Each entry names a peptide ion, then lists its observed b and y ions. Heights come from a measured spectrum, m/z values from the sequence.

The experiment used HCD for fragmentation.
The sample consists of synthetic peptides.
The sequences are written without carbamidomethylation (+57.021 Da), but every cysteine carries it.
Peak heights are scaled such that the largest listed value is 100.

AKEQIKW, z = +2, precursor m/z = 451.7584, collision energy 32
200.139	44	b2
205.097	100	y1
329.182	25	b3
333.192	99	y2
416.240	52	y6^2+
446.276	19	y3
457.241	25	b4
570.325	29	b5
574.335	14	y4
698.420	24	b6
703.377	73	y5

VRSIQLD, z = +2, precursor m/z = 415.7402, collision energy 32
134.045	22	y1
247.129	15	y2
256.177	5	b2
292.679	4	b5^2+
343.209	9	b3
456.293	44	b4
584.352	100	b5
697.436	5	b6

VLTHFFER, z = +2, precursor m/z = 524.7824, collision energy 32
175.119	39	y1
213.160	37	b2
304.162	4	y2
314.207	6	b3
368.182	88	y5^2+
418.706	91	y6^2+
451.230	26	y3
475.248	40	y7^2+
598.298	97	y4
735.357	54	y5
836.405	100	y6
874.446	3	b7
949.489	11	y7

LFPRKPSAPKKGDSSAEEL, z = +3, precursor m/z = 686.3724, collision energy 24
132.102	14	y1
711.914	7	b13^2+
834.465	36	b16^2+
897.531	7	b8
898.979	100	y17^2+
963.508	36	b18^2+

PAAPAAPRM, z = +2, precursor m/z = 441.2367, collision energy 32
169.097	69	b2
240.134	31	b3
321.673	25	y6^2+
337.187	2	b4
357.192	3	y7^2+
403.212	7	y3
474.249	8	y4
545.286	18	y5
642.339	100	y6
713.376	41	y7
784.413	36	y8

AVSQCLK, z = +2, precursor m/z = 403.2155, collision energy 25
147.113	2	y1
171.113	17	b2
260.197	1	y2
318.163	3	y5^2+
367.697	2	y6^2+
420.228	7	y3
548.286	4	y4
635.318	100	y5
734.387	3	y6

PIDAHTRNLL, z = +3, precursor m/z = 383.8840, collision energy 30
132.102	2	y1
211.144	8	b2
267.637	14	b5^2+
318.161	4	b6^2+
326.171	20	b3
377.222	55	y6^2+
397.208	10	b4
412.741	31	y7^2+
453.233	3	b8^2+
470.254	51	y8^2+
515.330	52	y4
526.796	29	y9^2+
534.267	5	b5
616.378	100	y5
753.437	17	y6
824.474	9	y7
939.501	9	y8

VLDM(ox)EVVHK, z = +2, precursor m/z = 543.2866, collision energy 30
147.113	19	y1
213.160	36	b2
284.172	29	y2
328.187	11	b3
379.697	5	y6^2+
383.240	15	y3
437.210	28	y7^2+
482.309	10	y4
493.752	53	y8^2+
604.265	7	b5
611.351	13	y5
703.333	6	b6
758.387	22	y6
802.401	4	b7
873.413	100	y7
939.460	5	b8
986.498	16	y8

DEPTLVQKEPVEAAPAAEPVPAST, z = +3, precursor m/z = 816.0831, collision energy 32
120.066	8	y1
207.098	21	y2
245.077	11	b2
278.135	3	y3
342.130	3	b3
375.187	100	y4
443.177	5	b4
556.261	9	b5
569.293	4	b10^2+
571.309	8	y6
618.827	3	b11^2+
655.330	13	b6
683.348	6	b12^2+
700.351	1	y7
718.867	6	b13^2+
754.386	6	b14^2+
783.388	4	b7
838.430	1	b16^2+
939.478	7	y10
1040.526	12	b9
1236.647	2	b11
1507.764	2	b14

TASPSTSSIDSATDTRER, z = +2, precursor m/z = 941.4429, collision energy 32
173.092	12	b2
175.119	35	y1
260.124	9	b3
561.310	100	y4
632.289	10	b7
719.321	24	b8
811.884	50	y15^2+
855.400	44	y16^2+
890.919	13	y17^2+
935.454	80	y8
947.432	20	b10
1034.464	9	b11
1250.597	8	y11
1321.575	14	b14

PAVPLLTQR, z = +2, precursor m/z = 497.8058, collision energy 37
169.097	95	b2
175.119	7	y1
268.166	10	b3
303.178	2	y2
364.227	8	y6^2+
404.225	4	y3
517.309	12	y4
630.393	10	y5
727.446	100	y6
826.515	11	y7
897.552	10	y8